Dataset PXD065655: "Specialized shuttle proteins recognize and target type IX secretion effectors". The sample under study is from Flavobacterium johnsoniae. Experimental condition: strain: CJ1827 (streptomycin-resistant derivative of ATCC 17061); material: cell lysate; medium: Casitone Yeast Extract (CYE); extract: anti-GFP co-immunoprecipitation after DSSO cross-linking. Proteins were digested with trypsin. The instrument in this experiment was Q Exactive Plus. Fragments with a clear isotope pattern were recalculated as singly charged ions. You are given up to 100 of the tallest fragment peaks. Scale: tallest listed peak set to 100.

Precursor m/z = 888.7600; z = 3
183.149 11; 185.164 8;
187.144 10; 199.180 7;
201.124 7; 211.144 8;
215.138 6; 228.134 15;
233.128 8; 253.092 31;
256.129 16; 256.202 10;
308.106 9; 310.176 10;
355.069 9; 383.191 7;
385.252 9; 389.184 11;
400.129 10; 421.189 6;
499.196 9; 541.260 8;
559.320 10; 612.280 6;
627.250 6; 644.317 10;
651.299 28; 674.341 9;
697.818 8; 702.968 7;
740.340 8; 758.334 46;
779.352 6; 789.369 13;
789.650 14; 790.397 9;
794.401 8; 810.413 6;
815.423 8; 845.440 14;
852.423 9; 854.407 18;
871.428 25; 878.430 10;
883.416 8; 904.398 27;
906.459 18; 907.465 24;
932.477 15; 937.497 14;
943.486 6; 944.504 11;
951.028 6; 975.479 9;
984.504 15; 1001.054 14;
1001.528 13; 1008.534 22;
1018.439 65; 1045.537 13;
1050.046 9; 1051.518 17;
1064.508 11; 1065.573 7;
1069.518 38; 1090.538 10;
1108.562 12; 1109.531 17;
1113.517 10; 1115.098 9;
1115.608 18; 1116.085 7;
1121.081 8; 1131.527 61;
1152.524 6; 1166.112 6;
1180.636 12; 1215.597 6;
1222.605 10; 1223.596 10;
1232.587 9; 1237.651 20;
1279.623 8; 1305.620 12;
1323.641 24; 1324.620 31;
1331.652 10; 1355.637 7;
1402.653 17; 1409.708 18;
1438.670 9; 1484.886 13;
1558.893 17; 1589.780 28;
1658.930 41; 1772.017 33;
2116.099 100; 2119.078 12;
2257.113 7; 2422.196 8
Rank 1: KIGDEYTVYYTSILNDDDSSPLR
Match confidence: confident, 99%
Formula: C117H178N28O43; Monoisotopic mass: 2663.2603 Da; Explained intensity: 22%; Observed mass: 2663.258 Da; Specificity: one end was not made by the enzyme; Order taken from the database: K1-V8, S12-I13, P21-R23
Assignments: 228.134 is y4-NH3++ | 385.252 is y3 | 559.320 is y5 | 674.341 is y6 | 789.369 is y7 | 904.398 is y8 | 906.459 is b8 | 1018.439 is y9 | 1051.518 is b9-H2O | 1069.518 is b9 | 1113.517 is y10-H2O | 1131.527 is y10 | 1232.587 is b10 | 1331.652 is y12 | 1402.653 is b12-H2O